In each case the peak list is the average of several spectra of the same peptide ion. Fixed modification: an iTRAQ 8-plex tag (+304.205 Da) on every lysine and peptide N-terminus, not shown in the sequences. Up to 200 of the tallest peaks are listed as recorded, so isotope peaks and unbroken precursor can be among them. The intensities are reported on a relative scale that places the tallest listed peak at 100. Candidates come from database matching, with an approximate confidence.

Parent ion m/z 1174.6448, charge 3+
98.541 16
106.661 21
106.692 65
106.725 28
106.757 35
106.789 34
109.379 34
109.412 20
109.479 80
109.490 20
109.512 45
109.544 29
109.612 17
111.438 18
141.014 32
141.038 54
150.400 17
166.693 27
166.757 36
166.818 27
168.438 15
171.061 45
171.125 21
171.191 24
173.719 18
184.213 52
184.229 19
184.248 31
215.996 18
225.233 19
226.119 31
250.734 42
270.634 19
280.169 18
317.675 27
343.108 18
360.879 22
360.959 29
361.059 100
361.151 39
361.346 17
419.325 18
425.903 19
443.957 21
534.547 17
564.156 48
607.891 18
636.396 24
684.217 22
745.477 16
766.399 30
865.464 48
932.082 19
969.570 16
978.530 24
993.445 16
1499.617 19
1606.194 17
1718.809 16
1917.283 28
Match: FEQGVIGTPQLTDSIEIPESVEVLGQK
Probability correct: 0.60
Fragment matches: 636.396 (y3), 766.399 (b4), 865.464 (b5), 978.530 (b6)

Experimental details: organism=Arabidopsis thaliana. Note that fragmentation was by HCD.